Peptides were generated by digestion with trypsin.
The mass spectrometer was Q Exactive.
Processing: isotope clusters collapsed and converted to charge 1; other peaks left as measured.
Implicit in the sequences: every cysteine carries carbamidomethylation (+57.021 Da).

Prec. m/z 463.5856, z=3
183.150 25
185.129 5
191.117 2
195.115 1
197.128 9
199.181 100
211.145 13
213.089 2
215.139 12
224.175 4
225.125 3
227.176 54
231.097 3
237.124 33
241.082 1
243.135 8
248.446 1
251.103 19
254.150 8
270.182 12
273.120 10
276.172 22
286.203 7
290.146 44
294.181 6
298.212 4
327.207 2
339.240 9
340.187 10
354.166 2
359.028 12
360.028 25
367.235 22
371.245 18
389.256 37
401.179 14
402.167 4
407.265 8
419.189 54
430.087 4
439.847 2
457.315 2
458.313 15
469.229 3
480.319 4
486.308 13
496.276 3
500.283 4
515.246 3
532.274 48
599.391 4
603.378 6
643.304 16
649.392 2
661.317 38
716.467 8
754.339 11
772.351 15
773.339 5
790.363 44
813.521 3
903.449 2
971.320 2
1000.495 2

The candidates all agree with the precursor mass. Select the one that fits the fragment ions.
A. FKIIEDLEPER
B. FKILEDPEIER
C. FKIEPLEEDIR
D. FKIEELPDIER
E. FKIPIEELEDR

Candidate E, FKIPIEELEDR. Count of matched b and y ions: 3 for A, 3 for B, 5 for C, 4 for D and 11 for E.

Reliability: secure
Annotation:
IP-CO internal: 183.150
IP internal: 211.145
IE-CO internal: 215.139
IE-H2O internal: 225.125
IE internal: 243.135
y2-NH3: 273.120
b2: 276.172
y2: 290.146
KIP internal: 339.240
PIE internal: 340.187
b3-H2O: 371.245
b3: 389.256
y3-H2O: 401.179
y3-NH3: 402.167
y3: 419.189
a4: 458.313
PIEE internal: 469.229
b4: 486.308
y4-NH3: 515.246
y4: 532.274
b5: 599.391
y5-H2O: 643.304
y5: 661.317
y6-H2O: 772.351
y6-NH3: 773.339
y6: 790.363
y7: 903.449
y8: 1000.495